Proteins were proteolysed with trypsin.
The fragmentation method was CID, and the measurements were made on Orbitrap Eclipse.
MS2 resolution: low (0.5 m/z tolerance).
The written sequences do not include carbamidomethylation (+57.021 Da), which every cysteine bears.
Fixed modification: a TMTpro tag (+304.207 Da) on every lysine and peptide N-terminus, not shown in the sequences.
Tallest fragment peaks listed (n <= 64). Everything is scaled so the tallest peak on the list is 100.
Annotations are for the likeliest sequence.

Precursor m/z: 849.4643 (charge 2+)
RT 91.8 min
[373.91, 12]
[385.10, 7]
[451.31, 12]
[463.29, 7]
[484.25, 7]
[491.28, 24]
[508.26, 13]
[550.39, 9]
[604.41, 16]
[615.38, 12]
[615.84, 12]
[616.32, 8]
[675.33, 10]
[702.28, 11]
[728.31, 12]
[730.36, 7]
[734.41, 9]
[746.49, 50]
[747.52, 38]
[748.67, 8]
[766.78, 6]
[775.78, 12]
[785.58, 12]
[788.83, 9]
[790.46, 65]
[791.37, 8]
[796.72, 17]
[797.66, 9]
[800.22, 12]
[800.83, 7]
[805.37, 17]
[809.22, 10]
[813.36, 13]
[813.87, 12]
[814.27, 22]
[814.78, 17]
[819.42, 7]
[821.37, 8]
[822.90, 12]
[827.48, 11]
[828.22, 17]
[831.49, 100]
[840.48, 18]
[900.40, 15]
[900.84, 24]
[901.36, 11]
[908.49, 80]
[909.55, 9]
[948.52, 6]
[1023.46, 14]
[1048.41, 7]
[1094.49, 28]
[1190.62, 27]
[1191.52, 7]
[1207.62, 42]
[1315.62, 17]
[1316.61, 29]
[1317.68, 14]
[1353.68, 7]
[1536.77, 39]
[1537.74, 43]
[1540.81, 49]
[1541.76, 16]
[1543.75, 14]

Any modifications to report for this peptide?
Nope.

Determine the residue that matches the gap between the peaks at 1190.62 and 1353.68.
The separation is 163.06, consistent with tyrosine (Y) at residue mass 163.06.

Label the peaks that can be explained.
463.29 (a_1), 491.28 (b_1), 508.26 (y_4), 604.41 (b_2), 675.33 (b_3), 790.46 (b_4), 791.37 (b_4 isotope), 819.42 (a_5), 840.48 (precursor-H2O^2), 908.49 (y_8), 909.55 (y_8 isotope), 948.52 (b_6), 1023.46 (y_9), 1094.49 (y_10), 1190.62 (b_8), 1191.52 (b_8 isotope), 1207.62 (y_11), 1353.68 (b_9)

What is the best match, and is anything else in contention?
WLADGTLEYLGR 99%

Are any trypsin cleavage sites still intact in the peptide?
No, none.

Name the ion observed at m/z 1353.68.
What appears at m/z 1353.68 is b_9, namely the first 9 residues (WLADGTLEY), charge 1+.

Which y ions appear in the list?
y4, y8, y9, y10 and y11.